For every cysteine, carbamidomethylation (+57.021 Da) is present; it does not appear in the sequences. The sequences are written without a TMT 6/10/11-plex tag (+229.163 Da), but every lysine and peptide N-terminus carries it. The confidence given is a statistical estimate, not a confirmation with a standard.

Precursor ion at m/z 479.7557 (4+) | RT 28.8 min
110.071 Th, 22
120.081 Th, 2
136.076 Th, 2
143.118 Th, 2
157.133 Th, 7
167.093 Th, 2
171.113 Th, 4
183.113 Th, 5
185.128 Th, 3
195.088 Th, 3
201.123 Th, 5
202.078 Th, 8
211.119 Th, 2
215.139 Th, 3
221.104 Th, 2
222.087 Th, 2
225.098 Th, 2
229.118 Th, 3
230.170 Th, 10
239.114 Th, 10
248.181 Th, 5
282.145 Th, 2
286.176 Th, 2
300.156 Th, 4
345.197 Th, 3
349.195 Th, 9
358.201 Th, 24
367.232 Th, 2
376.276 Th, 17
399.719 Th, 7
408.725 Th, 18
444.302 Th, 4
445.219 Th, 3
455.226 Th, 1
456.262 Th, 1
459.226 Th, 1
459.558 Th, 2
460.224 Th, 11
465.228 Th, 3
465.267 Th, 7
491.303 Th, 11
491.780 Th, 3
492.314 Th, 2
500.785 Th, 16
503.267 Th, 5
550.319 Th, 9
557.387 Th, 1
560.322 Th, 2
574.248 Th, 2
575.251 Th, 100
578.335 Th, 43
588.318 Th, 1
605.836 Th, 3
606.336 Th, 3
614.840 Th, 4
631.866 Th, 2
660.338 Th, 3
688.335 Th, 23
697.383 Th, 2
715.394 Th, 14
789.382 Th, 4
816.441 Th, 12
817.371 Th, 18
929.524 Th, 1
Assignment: DDDIEVAITHSDK - 0.99
Modifications: only the fixed ones
Molecular formula: C76[13C]8H136N18[15N]2O30
Precursor mass error: -0.2 ppm
Share of listed intensity explained: 89%
Residues whose order the peaks leave open: none
Peak assignments:
mz,ion
110.071,Imm-H
143.118,int. VA-CO
157.133,int. AI-CO
171.113,int. VA
185.128,int. AI
201.123,int. DI-CO
211.119,int. TH-CO
215.139,int. IT
221.104,int. TH-H2O
225.098,int. HS
229.118,int. DI
230.170,tag ion
239.114,int. TH
282.145,int. EVA-H2O
286.176,int. AIT
300.156,int. EVA
345.197,b1
349.195,y4-H2O^2+
358.201,y4^2+
376.276,y1
399.719,y5-H2O^2+
408.725,y5^2+
456.262,y6-H2O^2+
460.224,b2
465.267,y6^2+
491.303,y2
491.780,y7-H2O^2+
500.785,y7^2+
550.319,y8^2+
560.322,y3-H2O
575.251,b3
578.335,y3
605.836,y9-H2O^2+
606.336,y9-H2O^2+ M+1
614.840,y9^2+
660.338,a4
688.335,b4
697.383,y4-H2O
715.394,y4
789.382,a5
816.441,y5
817.371,b5
929.524,y6

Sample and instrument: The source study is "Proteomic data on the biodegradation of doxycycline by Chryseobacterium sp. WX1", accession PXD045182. Sample from Chryseobacterium sp. P567. Conditions of this sample: strain: WX1; material: cells; time: 24 h; medium: doxycycline degradation medium. Peptides were produced with trypsin as the protease. Run on Orbitrap Exploris 480, fragmented with HCD.